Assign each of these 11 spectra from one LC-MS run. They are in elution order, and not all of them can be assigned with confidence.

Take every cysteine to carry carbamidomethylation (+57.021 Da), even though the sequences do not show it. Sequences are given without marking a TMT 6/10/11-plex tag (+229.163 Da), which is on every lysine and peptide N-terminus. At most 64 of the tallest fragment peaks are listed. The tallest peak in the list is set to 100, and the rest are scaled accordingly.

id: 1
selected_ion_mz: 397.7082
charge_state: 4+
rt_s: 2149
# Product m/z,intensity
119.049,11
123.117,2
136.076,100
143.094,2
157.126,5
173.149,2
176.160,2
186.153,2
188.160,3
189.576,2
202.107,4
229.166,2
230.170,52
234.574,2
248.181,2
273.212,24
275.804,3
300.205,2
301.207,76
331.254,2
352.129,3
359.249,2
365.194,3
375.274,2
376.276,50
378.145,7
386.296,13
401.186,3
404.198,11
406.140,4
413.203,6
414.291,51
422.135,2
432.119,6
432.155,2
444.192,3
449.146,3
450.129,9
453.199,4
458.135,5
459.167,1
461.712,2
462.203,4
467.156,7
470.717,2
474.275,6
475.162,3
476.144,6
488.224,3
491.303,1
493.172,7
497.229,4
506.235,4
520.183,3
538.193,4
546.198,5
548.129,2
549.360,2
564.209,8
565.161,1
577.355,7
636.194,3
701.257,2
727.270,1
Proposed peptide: ALYADAAPGDK with a calcium ion in place of two protons (+37.947 Da); the site is not settled
Estimated confidence: 90%
Species: Mus musculus
Measured neutral mass: 1586.804 Da
Peak labels: 136.076 = imm Y, 301.207 = b1, 230.170 = intact tag, 414.291 = b2, 376.276 = y1, 273.212 = a1, 386.296 = a2, 404.198 = y6-H2O²⁺, 577.355 = b3, 413.203 = y6²⁺, 462.203 = y7-NH3²⁺, 506.235 = y8²⁺, 497.229 = y8-H2O²⁺, 549.360 = a3, 359.249 = y1-NH3, 470.717 = y7²⁺, 461.712 = y7-H2O²⁺

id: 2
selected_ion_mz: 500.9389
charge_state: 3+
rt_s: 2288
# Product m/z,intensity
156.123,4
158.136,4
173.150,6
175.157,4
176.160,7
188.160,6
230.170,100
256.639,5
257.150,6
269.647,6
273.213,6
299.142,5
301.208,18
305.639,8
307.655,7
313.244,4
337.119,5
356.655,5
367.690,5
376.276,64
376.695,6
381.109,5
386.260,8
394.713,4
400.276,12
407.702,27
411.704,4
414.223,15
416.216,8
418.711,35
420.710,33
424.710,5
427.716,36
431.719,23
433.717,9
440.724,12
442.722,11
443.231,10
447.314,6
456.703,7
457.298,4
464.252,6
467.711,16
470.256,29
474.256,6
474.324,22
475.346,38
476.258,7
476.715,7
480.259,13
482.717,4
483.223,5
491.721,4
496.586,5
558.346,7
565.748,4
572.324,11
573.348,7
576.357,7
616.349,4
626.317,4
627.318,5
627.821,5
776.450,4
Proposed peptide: AVTDAVSDVK plus a calcium ion in place of two protons (+37.947 Da), site not determined
Estimated confidence: 90%
Species: Mus musculus
Measured neutral mass: 1499.795 Da
Peak labels: 230.170 = intact tag, 376.276 = y1, 475.346 = y2, 301.208 = b1, 400.276 = b2, 443.231 = y6²⁺, 273.213 = a1, 616.349 = b4

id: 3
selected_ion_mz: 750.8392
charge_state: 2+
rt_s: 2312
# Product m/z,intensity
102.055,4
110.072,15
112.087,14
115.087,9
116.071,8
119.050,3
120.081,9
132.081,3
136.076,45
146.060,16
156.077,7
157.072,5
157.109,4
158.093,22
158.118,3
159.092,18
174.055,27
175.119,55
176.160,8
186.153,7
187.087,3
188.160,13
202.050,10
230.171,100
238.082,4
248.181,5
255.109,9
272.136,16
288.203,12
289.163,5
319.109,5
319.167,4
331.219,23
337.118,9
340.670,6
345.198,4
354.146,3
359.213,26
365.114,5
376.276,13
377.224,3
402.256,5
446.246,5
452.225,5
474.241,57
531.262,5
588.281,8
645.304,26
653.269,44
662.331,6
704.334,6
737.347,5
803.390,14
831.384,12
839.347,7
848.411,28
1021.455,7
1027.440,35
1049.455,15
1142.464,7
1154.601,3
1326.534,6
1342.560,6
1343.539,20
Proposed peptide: EDGGGWW[Dioxidation]YNR
Estimated confidence: 90%
Molecular formula: C64[13C]4H90N17[15N]O21
Bond coverage: 9 of 9
Species: Mus musculus
Measured neutral mass: 1499.664 Da
Peak labels: 230.171 = intact tag, 474.241 = b2, 175.119 = y1, 136.076 = imm Y, 653.269 = y4-NH3, 1027.440 = y8, 359.213 = b1, 645.304 = b5, 331.219 = a1, 158.093 = y1-NH3, 159.092 = imm W, 272.136 = y2-NH3, 1049.455 = b7, 112.087 = imm R-NH3, 803.390 = a6, 831.384 = b6, 588.281 = b4, 1021.455 = a7, 1142.464 = y9, 839.347 = y5-NH3, 452.225 = y3, 289.163 = y2, 446.246 = a2, 531.262 = b3, 102.055 = imm E, 157.109 = y1-H2O

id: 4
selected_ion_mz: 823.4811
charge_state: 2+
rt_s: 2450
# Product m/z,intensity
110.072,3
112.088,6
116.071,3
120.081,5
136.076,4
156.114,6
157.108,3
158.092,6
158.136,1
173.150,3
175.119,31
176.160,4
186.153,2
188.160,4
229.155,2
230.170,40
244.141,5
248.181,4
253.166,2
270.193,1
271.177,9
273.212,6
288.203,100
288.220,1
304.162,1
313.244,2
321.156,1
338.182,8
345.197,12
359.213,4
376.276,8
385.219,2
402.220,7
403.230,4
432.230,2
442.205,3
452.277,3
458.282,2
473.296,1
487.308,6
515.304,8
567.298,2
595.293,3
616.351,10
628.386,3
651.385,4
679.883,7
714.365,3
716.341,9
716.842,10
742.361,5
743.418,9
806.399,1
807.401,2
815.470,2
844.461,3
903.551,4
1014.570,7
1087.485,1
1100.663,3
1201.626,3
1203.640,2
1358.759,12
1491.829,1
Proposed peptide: DGIIDKE[Methyl]DLR
Estimated confidence: 90%
Molecular formula: C66[13C]8H126N16[15N]2O23
Bond coverage: 8 of 9
Measured neutral mass: 1644.948 Da
Peak labels: 288.203 = y2, 230.170 = intact tag, 175.119 = y1, 1358.759 = b8, 345.197 = b1, 616.351 = internal DKE[Methyl], 743.418 = b5, 271.177 = y2-NH3, 515.304 = b3, 402.220 = b2, 679.883 = b8²⁺, 112.088 = imm R-NH3, 487.308 = a3, 158.092 = y1-NH3, 651.385 = y9²⁺, 903.551 = y5, 403.230 = y3, 452.277 = y5²⁺, 157.108 = y1-H2O, 628.386 = b4, 385.219 = y3-H2O, 270.193 = y2-H2O, 473.296 = internal DK

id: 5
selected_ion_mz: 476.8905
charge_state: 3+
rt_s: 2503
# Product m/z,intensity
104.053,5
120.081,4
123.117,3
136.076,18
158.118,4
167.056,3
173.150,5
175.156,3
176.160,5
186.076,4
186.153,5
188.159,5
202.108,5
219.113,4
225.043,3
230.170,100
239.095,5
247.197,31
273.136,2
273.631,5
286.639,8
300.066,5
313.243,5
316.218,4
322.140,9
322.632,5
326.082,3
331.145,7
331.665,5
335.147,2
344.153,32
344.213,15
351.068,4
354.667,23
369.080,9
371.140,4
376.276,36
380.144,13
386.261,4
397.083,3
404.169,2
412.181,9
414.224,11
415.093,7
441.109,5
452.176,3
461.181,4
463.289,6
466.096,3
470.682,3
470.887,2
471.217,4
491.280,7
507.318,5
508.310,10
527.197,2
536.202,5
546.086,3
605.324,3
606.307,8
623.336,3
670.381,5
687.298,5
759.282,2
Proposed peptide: NFDDYMK with a calcium ion in place of two protons (+37.947 Da); the site is not settled
Estimated confidence: 90%
Measured neutral mass: 1427.650 Da
Peak labels: 230.170 = intact tag, 376.276 = y1, 136.076 = imm Y, 344.213 = b1, 412.181 = y4²⁺, 606.307 = b3, 491.280 = b2, 463.289 = a2, 104.053 = imm M, 507.318 = y2, 670.381 = y3, 120.081 = imm F, 471.217 = p-NH3³⁺, 461.181 = y5-NH3²⁺, 316.218 = a1, 759.282 = b4, 470.887 = p-H2O³⁺

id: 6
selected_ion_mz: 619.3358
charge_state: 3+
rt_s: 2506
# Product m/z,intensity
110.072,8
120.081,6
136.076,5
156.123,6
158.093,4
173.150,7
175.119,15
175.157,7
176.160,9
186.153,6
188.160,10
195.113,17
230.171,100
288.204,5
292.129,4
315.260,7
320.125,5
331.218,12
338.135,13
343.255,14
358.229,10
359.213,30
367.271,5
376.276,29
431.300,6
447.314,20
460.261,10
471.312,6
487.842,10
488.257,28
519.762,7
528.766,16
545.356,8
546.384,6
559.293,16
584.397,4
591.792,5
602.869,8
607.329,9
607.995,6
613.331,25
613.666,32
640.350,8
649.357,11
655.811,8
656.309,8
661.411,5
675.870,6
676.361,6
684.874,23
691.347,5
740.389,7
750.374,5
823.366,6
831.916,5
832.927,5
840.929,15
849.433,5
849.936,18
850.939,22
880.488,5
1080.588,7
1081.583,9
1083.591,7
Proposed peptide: EEAPPPPVPEVAK + a calcium ion in place of two protons (+37.947 Da) (site open)
Estimated confidence: 90%
Species: Mus musculus
Measured neutral mass: 1854.986 Da
Peak labels: 230.171 = intact tag, 613.666 = p-NH3³⁺, 359.213 = b1, 376.276 = y1, 488.257 = b2, 613.331 = p-H2O³⁺, 684.874 = y11²⁺, 447.314 = y2, 559.293 = b3, 331.218 = a1, 649.357 = y10²⁺, 460.261 = a2, 640.350 = y10-H2O²⁺, 740.389 = y12-H2O²⁺, 676.361 = y11-NH3²⁺, 546.384 = y3, 675.870 = y11-H2O²⁺

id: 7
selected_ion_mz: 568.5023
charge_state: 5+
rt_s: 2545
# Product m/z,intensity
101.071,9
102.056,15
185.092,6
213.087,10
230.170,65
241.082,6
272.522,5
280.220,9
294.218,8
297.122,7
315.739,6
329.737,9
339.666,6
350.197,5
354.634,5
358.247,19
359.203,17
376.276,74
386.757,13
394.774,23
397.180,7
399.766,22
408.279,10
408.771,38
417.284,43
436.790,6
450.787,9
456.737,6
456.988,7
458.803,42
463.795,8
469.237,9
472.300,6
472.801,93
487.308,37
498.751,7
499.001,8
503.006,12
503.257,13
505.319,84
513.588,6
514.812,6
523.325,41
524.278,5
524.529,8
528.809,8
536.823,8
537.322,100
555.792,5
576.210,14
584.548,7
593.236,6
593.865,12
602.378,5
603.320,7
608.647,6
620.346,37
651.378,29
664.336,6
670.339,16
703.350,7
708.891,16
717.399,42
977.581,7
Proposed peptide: no confident match
Measured neutral mass: 2837.475 Da

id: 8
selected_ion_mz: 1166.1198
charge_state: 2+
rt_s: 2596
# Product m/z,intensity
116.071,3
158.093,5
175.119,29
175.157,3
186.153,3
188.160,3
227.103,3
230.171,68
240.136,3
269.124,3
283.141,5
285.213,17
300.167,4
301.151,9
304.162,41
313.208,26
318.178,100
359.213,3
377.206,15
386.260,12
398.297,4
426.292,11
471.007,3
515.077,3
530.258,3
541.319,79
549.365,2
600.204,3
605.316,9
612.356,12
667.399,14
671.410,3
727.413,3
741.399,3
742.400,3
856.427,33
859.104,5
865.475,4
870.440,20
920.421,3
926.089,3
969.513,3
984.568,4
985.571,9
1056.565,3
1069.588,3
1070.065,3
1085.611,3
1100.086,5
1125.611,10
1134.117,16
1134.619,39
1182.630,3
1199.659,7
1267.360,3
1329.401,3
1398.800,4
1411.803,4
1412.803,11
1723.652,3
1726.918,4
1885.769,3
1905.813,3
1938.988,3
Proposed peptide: M[Oxidation]LDAEDIVNTPKPDE[Methyl]R
Estimated confidence: 90%
Molecular formula: C94[13C]8H169N23[15N]2O34S
Bond coverage: 9 of 15
Species: Mus musculus
Measured neutral mass: 2330.225 Da
Peak labels: 318.178 = y2, 541.319 = b3-CH4SO, 230.171 = intact tag, 1134.619 = p-CH4SO²⁺ 13C, 856.427 = b6-CH4SO, 175.119 = y1, 1134.117 = p-CH4SO²⁺, 377.206 = b1, 667.399 = internal PKPD, 612.356 = b4-CH4SO, 426.292 = b2-CH4SO, 301.151 = y2-NH3, 605.316 = b3, 1199.659 = y8, 158.093 = y1-NH3, 1411.803 = y10, 1726.918 = y13, 300.167 = y2-H2O, 984.568 = y6, 969.513 = y15-NH3²⁺, 741.399 = b5-CH4SO, 1182.630 = y8-NH3, 1085.611 = y7, 1070.065 = b15-H2O²⁺, 920.421 = b6, 530.258 = y4

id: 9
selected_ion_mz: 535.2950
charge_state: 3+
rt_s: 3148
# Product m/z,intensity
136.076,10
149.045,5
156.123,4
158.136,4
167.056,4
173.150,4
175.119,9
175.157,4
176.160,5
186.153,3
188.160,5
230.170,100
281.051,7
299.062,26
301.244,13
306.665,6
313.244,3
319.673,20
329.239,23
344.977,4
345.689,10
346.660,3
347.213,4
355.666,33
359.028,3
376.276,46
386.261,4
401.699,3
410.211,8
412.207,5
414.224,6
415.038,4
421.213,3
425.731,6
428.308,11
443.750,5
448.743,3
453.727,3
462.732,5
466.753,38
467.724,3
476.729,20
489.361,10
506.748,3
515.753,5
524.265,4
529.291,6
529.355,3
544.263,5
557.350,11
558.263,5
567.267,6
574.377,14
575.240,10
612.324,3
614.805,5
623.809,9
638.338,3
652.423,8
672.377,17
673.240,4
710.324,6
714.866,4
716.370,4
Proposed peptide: no reliable match
Measured neutral mass: 1602.863 Da

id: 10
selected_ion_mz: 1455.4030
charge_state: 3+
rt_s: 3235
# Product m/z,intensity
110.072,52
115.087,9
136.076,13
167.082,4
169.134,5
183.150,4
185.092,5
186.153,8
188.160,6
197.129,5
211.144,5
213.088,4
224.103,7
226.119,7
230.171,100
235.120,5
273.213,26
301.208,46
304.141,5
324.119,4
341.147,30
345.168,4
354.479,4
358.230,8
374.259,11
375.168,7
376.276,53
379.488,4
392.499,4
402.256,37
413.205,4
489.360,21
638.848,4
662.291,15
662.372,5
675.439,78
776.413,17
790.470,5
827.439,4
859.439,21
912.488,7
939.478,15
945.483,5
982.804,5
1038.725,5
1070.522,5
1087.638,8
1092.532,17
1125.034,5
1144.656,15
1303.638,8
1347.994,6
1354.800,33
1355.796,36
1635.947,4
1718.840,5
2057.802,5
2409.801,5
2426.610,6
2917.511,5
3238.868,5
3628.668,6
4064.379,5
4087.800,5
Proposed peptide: ATPYNYPVPVRDDGN[Deamidated]M[Oxidation]PDVPSHPQDPLGPSLDWLK picked at isotope +1
Estimated confidence: 80%
Runners-up: ATPYNYPVPVRDDGNM[Oxidation]PDVPSHPQDPLGPSLDWLK picked at isotope +2 (prob. 5%); anything else (prob. 15%)
A deamidated peptide is hard to tell from a heavier isotope of the unmodified one.
Species: Mus musculus
Measured neutral mass: 4363.187 Da (M+1 peak)
Peak labels for the leading candidate: 230.171 = intact tag, 675.439 = y3, 376.276 = y1, 110.072 = imm H, 301.208 = b1, 402.256 = b2, 1355.796 = y10 13C, 1354.800 = y10, 341.147 = internal PQD, 273.213 = a1, 489.360 = y2, 859.439 = b13²⁺, 776.413 = b5, 662.291 = internal PSHPQD, 939.478 = b6, 1144.656 = y8, 136.076 = imm Y, 374.259 = a2, 1087.638 = y7, 226.119 = internal PQ, 375.168 = internal PYN, 169.134 = internal PV-CO, 235.120 = internal HP, 790.470 = y4, 662.372 = b4, 185.092 = internal PS, 211.144 = internal PL, 1125.034 = b18²⁺, 197.129 = internal PV, 183.150 = internal PL-CO, 213.088 = internal PD, 167.082 = internal PS-H2O, 413.205 = internal PSLD

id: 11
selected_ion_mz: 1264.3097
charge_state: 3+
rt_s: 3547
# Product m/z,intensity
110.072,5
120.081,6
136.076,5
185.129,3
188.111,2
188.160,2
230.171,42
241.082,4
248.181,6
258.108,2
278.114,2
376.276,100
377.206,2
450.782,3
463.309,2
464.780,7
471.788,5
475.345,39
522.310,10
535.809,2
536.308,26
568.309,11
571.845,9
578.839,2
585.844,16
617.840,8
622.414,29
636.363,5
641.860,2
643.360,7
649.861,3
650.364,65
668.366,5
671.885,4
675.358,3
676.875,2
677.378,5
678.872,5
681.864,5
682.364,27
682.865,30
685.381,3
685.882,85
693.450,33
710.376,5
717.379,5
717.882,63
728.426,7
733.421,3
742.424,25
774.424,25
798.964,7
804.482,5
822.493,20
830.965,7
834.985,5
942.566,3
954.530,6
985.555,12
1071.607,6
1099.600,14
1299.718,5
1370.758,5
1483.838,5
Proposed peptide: M[Oxidation]KEE[Methyl]EVEALLAGQEDSNGCINYEAFVK
Estimated confidence: 30%
Runners-up: M[Oxidation]KE[Methyl]EEVEALLAGQEDSNGCINYEAFVK (prob. 30%); M[Oxidation]KEEE[Methyl]VEALLAGQEDSNGCINYEAFVK (prob. 30%)
The peaks do not settle the modification site.
Species: Mus musculus
Measured neutral mass: 3789.907 Da
Peak labels for the leading candidate: 376.276 = y1, 717.882 = b8²⁺, 230.171 = intact tag, 475.345 = y2, 693.450 = y4, 682.865 = b7²⁺ 13C, 622.414 = y3, 682.364 = b7²⁺, 774.424 = b9²⁺, 822.493 = y5, 1099.600 = y7, 985.555 = y6, 568.309 = b5²⁺, 617.840 = b6²⁺, 830.965 = b10²⁺, 120.081 = imm F, 1071.607 = b5-CH4SO, 1299.718 = b7-CH4SO, 1483.838 = b9-CH4SO, 804.482 = y5-H2O, 1370.758 = b8-CH4SO, 136.076 = imm Y, 942.566 = b4-CH4SO, 185.129 = internal AL, 377.206 = b1, 258.108 = internal QE, 278.114 = internal NY

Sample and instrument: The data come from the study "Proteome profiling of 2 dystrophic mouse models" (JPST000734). The biological material was derived from Mus musculus. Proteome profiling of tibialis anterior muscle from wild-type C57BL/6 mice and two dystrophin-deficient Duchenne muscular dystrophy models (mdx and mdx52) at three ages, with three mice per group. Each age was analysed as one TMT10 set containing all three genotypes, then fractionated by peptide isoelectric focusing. Experimental condition: strain: C57BL/6 background; material: tibialis anterior muscle; health: mixed: healthy and Duchenne muscular dystrophy models; multiplexed genotypes: wild type, mdx, mdx52 (3 mice each); fraction: IEF fraction 29. enzyme=trypsin. Instrument = Q Exactive; fragmentation = HCD.